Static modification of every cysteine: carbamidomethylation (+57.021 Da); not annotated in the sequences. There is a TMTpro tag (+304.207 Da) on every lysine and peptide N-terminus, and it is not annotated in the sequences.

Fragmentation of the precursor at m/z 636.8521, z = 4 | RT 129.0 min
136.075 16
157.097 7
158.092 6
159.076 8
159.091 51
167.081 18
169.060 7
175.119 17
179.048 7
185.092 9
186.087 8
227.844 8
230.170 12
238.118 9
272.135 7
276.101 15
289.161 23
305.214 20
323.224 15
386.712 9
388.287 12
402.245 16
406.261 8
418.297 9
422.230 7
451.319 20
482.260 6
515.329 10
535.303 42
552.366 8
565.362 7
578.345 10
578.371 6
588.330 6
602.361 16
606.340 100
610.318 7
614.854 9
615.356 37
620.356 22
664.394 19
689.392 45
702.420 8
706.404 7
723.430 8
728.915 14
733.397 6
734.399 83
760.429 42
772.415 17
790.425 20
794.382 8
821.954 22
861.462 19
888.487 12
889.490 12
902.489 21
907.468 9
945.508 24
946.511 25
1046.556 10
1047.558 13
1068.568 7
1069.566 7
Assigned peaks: 451.319 y1 +K, 552.366 y2 +T, 723.430 y4 +GN, 578.371 y5^2+ +K, 664.394 y7^2+ +GD, 728.915 y8^2+ +E, 821.954 y9^2+ +W, 418.297 b1 +L, 620.356 b3 +SD, 734.399 b4 +N, 902.489 b6 +PA, 706.404 y4-NH3, 159.091 imm. W, 305.214 whole tag
Sequences that fit:
- LSDNPAWEGDKGNTK | near certain
Molecular formula: C93[13C]21H181N23[15N]6O35; Mass error: -0.3 ppm; Intensity explained: 29%; Bonds covered: 10 of 14; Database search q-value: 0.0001; Protein match: Replication termination factor 2 (RTF2, Q9BY42); Organism: Homo sapiens; Observed mass: 2543.379 Da; Stretches of unproven order: S2-D3, P5-A6, G9-D10, G12-N13

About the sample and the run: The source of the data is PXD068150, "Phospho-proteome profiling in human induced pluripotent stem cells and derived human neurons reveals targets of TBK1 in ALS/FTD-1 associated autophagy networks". Source organism: Homo sapiens. Experimental condition: method: TMTpro 18-plex, Orbitrap HCD MS2. Proteins were digested with trypsin. Acquired with HCD fragmentation.